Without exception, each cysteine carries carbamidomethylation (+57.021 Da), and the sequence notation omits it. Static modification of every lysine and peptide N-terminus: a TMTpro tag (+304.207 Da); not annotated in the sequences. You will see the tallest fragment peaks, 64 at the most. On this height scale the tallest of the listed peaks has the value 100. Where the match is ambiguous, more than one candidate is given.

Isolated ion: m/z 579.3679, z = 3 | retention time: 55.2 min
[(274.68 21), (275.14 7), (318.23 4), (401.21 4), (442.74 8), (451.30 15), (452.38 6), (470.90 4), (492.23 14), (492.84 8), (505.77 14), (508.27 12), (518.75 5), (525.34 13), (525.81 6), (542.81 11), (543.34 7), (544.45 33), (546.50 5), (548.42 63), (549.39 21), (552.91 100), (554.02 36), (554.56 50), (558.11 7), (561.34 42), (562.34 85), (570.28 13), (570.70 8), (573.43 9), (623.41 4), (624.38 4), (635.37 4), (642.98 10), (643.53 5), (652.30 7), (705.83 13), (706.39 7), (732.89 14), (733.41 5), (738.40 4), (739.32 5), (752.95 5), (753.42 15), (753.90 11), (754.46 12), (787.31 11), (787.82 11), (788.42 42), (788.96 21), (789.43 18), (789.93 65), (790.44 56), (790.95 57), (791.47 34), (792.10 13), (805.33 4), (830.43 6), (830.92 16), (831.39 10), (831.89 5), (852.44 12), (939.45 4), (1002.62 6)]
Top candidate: FKVTGSGK
How sure: 90%
Modified residues: only the fixed ones; Formula: C61[13C]21H137N13[15N]6O20; Precursor error: +0.3 ppm; Intensity explained: 17%; Cleavages seen: 6 of 7; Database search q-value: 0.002; Protein: Large ribosomal subunit protein bL35 (rpmI, A0A291Q4M3); Location: 14-21; Organism: Streptomyces formicae; Precursor neutral mass: 1735.082 Da; Residues the ladder does not order: G5-S6
Assignments: 442.74 b2^2, 451.30 y1, 492.23 b3^2, 508.27 y2, 542.81 b4^2, 562.34 b5-H2O^2, 573.43 precursor-H2O^3, 642.98 y7^2, 652.30 y4, 753.42 y5, 852.44 y6

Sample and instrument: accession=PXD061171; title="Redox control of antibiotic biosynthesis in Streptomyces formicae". Material from Streptomyces formicae was analysed. Experimental condition: material: whole-cell biomass; medium: SFM agar; time: 5 days growth. Protease: trypsin. Data were collected with CID fragmentation on Orbitrap Eclipse. MS2 resolution: low (0.5 m/z tolerance).